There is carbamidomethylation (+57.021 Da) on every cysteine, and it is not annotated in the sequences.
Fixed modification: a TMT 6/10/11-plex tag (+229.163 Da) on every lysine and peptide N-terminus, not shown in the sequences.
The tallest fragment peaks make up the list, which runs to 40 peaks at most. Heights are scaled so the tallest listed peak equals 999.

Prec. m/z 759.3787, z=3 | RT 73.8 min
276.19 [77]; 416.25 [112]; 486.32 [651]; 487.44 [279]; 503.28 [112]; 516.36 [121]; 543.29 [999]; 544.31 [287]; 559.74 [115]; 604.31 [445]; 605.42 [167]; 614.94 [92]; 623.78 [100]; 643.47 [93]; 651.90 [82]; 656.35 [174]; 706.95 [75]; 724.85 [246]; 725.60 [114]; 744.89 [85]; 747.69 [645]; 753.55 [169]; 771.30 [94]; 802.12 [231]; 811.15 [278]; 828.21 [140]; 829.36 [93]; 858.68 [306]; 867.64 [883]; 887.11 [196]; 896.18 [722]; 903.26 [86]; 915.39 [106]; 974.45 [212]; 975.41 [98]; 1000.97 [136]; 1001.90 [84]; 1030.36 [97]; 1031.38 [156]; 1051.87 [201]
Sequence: SVSTPSDAGSQDSGDLGPLTR
Confidence in the match: very strong
Mods: only the fixed ones
Molecular formula: C90[13C]4H155N26[15N]O38
Mass error: +0.5 ppm
Backbone bonds with an ion: 15 of 20
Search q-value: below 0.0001
From protein: Cytoplasmic dynein 1 intermediate chain 1 (Dync1i1, O88485)
Residues: 85-105
Taxon: Mus musculus
Residues the ladder does not order: S1-V2, P5-S6, D7-A8, P18-L19, T20-R21
Matched peaks: y2 276.19; b2 416.25; y4 486.32; y4 iso1 487.44; b3 503.28; y5 543.29; y5 iso1 544.31; b10^2 559.74; b4 604.31; b4 iso1 605.42; b11-H2O^2 or y12-NH3^2 614.94; b11^2 or y12^2 623.78; y13^2 651.90; y6 656.35; b13^2 724.85; y15^2 744.89; y7 771.30; b15^2 811.15; b16-H2O^2 858.68; b16^2 867.64; b17-H2O^2 or y18^2 887.11; b17^2 896.18; y9 915.39; b8 974.45; b8 iso1 975.41; b19^2 1000.97; y10 1030.36; b9 1031.38

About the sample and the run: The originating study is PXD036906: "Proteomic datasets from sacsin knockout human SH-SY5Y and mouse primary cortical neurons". Material from Mus musculus was analysed. The proteins were cleaved with trypsin. Spectra were acquired by CID fragmentation. The fragment scans are low resolution (about ±0.5 m/z).